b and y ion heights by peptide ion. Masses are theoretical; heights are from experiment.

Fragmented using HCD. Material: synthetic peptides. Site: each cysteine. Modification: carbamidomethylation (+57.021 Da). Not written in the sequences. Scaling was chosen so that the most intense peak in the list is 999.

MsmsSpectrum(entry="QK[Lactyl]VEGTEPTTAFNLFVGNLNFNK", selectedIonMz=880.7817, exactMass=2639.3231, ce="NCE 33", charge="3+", peaks=[(147.11, 171, "y1"), (261.16, 242, "y2"), (329.18, 386, "b2"), (375.20, 206, "y6^2"), (408.22, 220, "y3"), (428.25, 177, "b3"), (471.23, 40, "b8^2"), (522.27, 384, "y4"), (557.29, 104, "b4"), (614.31, 52, "b5"), (635.35, 178, "y5"), (681.33, 72, "b12^2"), (715.36, 105, "b6"), (738.35, 68, "b13^2"), (749.39, 161, "y6"), (749.40, 161, "y13^2"), (794.90, 70, "b14^2"), (806.42, 999, "y7"), (844.40, 757, "b7"), (905.48, 621, "y8"), (1042.51, 64, "b9"), (1052.55, 860, "y9"), (1143.55, 85, "b10"), (1165.64, 199, "y10"), (1214.59, 105, "b11"), (1279.68, 241, "y11"), (1426.75, 100, "y12"), (1475.70, 56, "b13"), (1497.78, 53, "y13")])

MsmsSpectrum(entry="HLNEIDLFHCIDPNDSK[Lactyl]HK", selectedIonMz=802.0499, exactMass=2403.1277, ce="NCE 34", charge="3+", peaks=[(147.11, 155, "y1"), (251.15, 455, "b2"), (284.17, 176, "y2"), (304.16, 57, "b5^2"), (365.19, 23, "b3"), (449.22, 23, "y7^2"), (484.29, 42, "y3"), (494.24, 73, "b4"), (560.28, 93, "b9^2"), (571.32, 150, "y4"), (607.32, 44, "b5"), (686.35, 36, "y5"), (722.35, 156, "b6"), (800.39, 49, "y6"), (835.43, 133, "b7"), (897.44, 999, "y7"), (982.50, 248, "b8"), (1012.47, 195, "y8"), (1119.56, 30, "b9"), (1125.55, 157, "y9")])

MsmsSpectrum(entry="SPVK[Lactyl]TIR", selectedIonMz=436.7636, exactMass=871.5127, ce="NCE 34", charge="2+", peaks=[(175.12, 267, "y1"), (185.09, 231, "b2"), (284.16, 51, "b3"), (288.20, 60, "y2"), (295.19, 15, "y4^2"), (344.72, 43, "y5^2"), (389.25, 318, "y3"), (393.25, 519, "y6^2"), (484.28, 15, "b4"), (585.32, 9, "b5"), (589.37, 999, "y4"), (688.44, 881, "y5"), (698.41, 42, "b6"), (785.49, 126, "y6")])

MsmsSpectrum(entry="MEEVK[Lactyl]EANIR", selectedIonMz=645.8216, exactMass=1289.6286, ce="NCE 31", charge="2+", peaks=[(175.12, 234, "y1"), (261.09, 789, "b2"), (288.20, 103, "y2"), (390.13, 635, "b3"), (401.72, 156, "y6^2"), (402.25, 200, "y3"), (451.26, 84, "y7^2"), (473.28, 402, "y4"), (489.20, 81, "b4"), (515.78, 5, "y8^2"), (580.30, 32, "y9^2"), (602.33, 792, "y5"), (689.32, 21, "b5"), (802.44, 999, "y6"), (818.36, 10, "b6"), (889.40, 4, "b7"), (901.51, 502, "y7"), (1003.44, 1, "b8"), (1030.55, 630, "y8"), (1116.52, 2, "b9"), (1159.60, 147, "y9")])

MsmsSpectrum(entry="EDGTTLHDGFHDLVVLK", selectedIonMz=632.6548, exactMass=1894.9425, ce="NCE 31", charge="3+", peaks=[(147.11, 999, "y1"), (245.08, 98, "b2"), (260.20, 471, "y2"), (286.21, 52, "y5^2"), (302.10, 27, "b3"), (359.27, 144, "y3"), (403.15, 21, "b4"), (412.26, 139, "y7^2"), (458.33, 61, "y4"), (571.42, 97, "y5"), (571.81, 71, "y10^2"), (605.76, 13, "b11^2"), (640.34, 162, "y11^2"), (663.27, 57, "b12^2"), (686.44, 123, "y6"), (696.89, 71, "y12^2"), (719.82, 23, "b13^2"), (747.41, 126, "y13^2"), (769.35, 22, "b14^2"), (797.93, 17, "y14^2"), (818.88, 6, "b15^2"), (823.50, 30, "y7"), (826.44, 116, "y15^2"), (869.36, 12, "b8"), (875.43, 11, "b16^2"), (883.96, 45, "y16^2"), (926.39, 4, "b9"), (970.57, 2, "y8"), (1027.59, 54, "y9"), (1073.45, 7, "b10"), (1142.62, 49, "y10"), (1537.69, 1, "b14")])

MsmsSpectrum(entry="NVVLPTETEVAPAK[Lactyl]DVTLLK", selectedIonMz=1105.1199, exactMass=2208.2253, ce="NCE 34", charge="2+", peaks=[(147.11, 34, "y1"), (214.12, 984, "b2"), (260.20, 53, "y2"), (313.19, 999, "b3"), (373.28, 34, "y3"), (426.27, 47, "b4"), (474.33, 89, "y4"), (573.40, 93, "y5"), (688.42, 67, "y6"), (753.41, 16, "b7"), (761.41, 21, "b14^2"), (854.46, 97, "b8"), (868.46, 34, "b16^2"), (888.54, 65, "y7"), (892.49, 21, "y16^2"), (959.58, 26, "y8"), (983.50, 25, "b9"), (1056.63, 599, "y9"), (1082.57, 146, "b10"), (1127.67, 286, "y10"), (1226.74, 135, "y11"), (1355.78, 62, "y12"), (1456.83, 95, "y13"), (1585.87, 34, "y14"), (1686.92, 21, "y15"), (1783.97, 191, "y16"), (1897.05, 16, "y17")])

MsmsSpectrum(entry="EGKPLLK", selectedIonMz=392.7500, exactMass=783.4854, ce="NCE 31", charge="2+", peaks=[(147.11, 999, "y1"), (187.07, 28, "b2"), (260.20, 314, "y2"), (263.16, 11, "b5^2"), (299.72, 10, "y5^2"), (315.17, 54, "b3"), (328.23, 105, "y6^2"), (373.28, 57, "y3"), (470.33, 671, "y4"), (525.30, 74, "b5"), (598.43, 47, "y5"), (638.39, 118, "b6"), (655.45, 61, "y6")])

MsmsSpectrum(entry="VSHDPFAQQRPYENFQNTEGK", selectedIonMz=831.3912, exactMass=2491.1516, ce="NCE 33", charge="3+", peaks=[(147.11, 228, "y1"), (204.13, 204, "y2"), (324.17, 164, "b3"), (333.18, 101, "y3"), (434.22, 226, "y4"), (439.19, 331, "b4"), (548.27, 136, "y5"), (937.44, 57, "y8"), (978.96, 80, "y16^2"), (1010.47, 73, "b9"), (1027.49, 999, "y17^2"), (1085.00, 197, "y18^2"), (1326.60, 102, "y11")])

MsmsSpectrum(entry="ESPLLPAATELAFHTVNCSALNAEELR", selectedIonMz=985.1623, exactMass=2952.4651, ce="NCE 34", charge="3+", peaks=[(175.12, 310, "y1"), (217.08, 58, "b2"), (288.20, 207, "y2"), (314.13, 142, "b3"), (427.22, 367, "b4"), (540.30, 177, "b5"), (617.33, 101, "y5"), (731.37, 102, "y6"), (807.39, 110, "y14^2"), (844.45, 138, "y7"), (880.92, 81, "y15^2"), (915.49, 100, "y8"), (916.44, 87, "y16^2"), (1002.52, 171, "y9"), (1088.03, 71, "y19^2"), (1123.55, 116, "y20^2"), (1162.55, 101, "y10"), (1207.59, 999, "y22^2"), (1264.13, 87, "y23^2"), (1276.59, 291, "y11"), (1375.66, 285, "y12"), (1476.71, 445, "y13"), (1613.77, 440, "y14"), (1760.84, 300, "y15"), (1831.88, 142, "y16")])

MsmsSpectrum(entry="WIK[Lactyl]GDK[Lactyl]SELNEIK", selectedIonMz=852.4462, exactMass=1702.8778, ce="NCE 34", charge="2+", peaks=[(147.11, 415, "y1"), (260.20, 209, "y2"), (300.17, 111, "b2"), (500.29, 255, "b3"), (503.28, 258, "y4"), (616.37, 227, "y5"), (702.86, 210, "y11^2"), (745.41, 133, "y6"), (832.44, 428, "y7"), (1032.56, 293, "y8"), (1147.58, 267, "y9"), (1204.61, 999, "y10"), (1404.72, 816, "y11"), (1517.81, 100, "y12")])